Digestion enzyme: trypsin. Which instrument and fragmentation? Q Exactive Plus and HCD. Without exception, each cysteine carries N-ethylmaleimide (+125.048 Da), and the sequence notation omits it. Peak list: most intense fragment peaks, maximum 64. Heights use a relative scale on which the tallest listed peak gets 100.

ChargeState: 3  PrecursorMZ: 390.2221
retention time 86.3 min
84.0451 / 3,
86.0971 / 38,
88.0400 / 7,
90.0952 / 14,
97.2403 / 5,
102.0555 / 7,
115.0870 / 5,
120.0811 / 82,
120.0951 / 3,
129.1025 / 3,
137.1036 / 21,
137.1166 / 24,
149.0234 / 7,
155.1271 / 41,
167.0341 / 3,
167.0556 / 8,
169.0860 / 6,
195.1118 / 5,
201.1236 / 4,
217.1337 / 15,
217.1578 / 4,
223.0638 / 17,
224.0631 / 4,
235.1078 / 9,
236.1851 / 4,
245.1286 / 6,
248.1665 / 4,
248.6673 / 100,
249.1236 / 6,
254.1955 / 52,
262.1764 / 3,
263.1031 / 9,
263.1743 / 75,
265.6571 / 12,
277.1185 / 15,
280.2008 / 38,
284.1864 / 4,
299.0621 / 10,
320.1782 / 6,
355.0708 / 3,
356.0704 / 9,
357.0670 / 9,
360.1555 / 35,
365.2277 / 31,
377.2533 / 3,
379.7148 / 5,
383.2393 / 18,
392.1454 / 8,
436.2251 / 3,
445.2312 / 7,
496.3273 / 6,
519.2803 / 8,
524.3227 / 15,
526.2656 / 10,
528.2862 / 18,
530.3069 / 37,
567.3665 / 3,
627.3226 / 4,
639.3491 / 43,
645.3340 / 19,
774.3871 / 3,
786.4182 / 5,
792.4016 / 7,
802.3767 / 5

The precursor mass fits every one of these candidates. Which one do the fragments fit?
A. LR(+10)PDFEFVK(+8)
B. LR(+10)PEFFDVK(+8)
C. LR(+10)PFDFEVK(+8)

C, which is LR(+10)PFDFEVK(+8).

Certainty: 99%
Marked peaks:
| m/z | ion |
|---|---|
| 155.1271 | y1 +K(+8) |
| 254.1955 | y2 +V |
| 383.2393 | y3 +E |
| 530.3069 | y4 +F |
| 265.6571 | y4++ |
| 645.3340 | y5 +D |
| 792.4016 | y6 +F |
| 445.2312 | y7++ +P |
| 528.2862 | y8++ +R(+10) |
| 280.2008 | b2 +LR(+10) |
| 377.2533 | b3 +P |
| 524.3227 | b4 +F |
| 639.3491 | b5 +D |
| 320.1782 | b5++ |
| 786.4182 | b6 +F |
| 137.1166 | y1-H2O |
| 236.1851 | y2-H2O |
| 365.2277 | y3-H2O |
| 627.3226 | y5-H2O |
| 774.3871 | y6-H2O |
| 436.2251 | y7-H2O++ |
| 519.2803 | y8-H2O++ |
| 263.1743 | b2-NH3 |
| 496.3273 | a4 |
| 217.1337 | int. PF-CO |
| 235.1078 | int. FD-CO |
| 245.1286 | int. PF |
| 249.1236 | int. FE-CO |
| 263.1031 | int. FD |
| 277.1185 | int. FE |
| 360.1555 | int. PFD |
| 392.1454 | int. DFE |
| 526.2656 | int. R(+10)PFD |
| 84.0451 | E-H2O immonium |
| 86.0971 | L/I immonium |
| 88.0400 | D immonium |
| 102.0555 | E immonium |
| 120.0811 | F immonium |